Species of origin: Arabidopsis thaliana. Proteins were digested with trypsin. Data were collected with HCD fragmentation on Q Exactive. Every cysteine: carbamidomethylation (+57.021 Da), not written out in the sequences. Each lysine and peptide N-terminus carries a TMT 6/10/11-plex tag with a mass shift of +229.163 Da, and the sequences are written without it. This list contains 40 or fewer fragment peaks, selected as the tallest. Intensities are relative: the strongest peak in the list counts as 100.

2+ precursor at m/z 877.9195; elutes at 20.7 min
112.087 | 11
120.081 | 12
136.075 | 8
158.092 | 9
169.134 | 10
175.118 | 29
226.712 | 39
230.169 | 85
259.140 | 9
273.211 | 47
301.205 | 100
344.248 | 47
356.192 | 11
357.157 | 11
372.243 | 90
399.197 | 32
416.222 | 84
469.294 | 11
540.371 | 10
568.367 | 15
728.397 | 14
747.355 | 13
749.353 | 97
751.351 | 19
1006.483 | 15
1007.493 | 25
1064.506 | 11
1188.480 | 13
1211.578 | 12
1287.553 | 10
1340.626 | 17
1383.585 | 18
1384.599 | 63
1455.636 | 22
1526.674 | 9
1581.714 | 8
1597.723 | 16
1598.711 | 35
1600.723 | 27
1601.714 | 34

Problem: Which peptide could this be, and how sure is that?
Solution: AAPVCYDGFEPSGR
Assignment confidence: very high

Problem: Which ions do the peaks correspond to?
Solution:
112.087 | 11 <immonium R-NH3>
120.081 | 12 <immonium F>
136.075 | 8 <immonium Y>
158.092 | 9 <y1-NH3+>
169.134 | 10 <none>
175.118 | 29 <y1+>
226.712 | 39 <none>
230.169 | 85 <intact tag>
259.140 | 9 <none>
273.211 | 47 <a1+>
301.205 | 100 <b1+>
344.248 | 47 <a2+>
356.192 | 11 <none>
357.157 | 11 <PVC internal>
372.243 | 90 <b2+>
399.197 | 32 <y4-NH3+>
416.222 | 84 <y4+>
469.294 | 11 <b3+>
540.371 | 10 <a4+>
568.367 | 15 <b4+>
728.397 | 14 <b5+>
747.355 | 13 <none>
749.353 | 97 <y7+>
751.351 | 19 <none>
1006.483 | 15 <b7+>
1007.493 | 25 <none>
1064.506 | 11 <none>
1188.480 | 13 <none>
1211.578 | 12 <none>
1287.553 | 10 <none>
1340.626 | 17 <none>
1383.585 | 18 <y12+>
1384.599 | 63 <none>
1455.636 | 22 <none>
1526.674 | 9 <none>
1581.714 | 8 <none>
1597.723 | 16 <none>
1598.711 | 35 <none>
1600.723 | 27 <none>
1601.714 | 34 <none>

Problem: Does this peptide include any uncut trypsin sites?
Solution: None.

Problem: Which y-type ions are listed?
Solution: y1, y4, y7 and y12.

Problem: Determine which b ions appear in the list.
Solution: b1, b2, b3, b4, b5 and b7.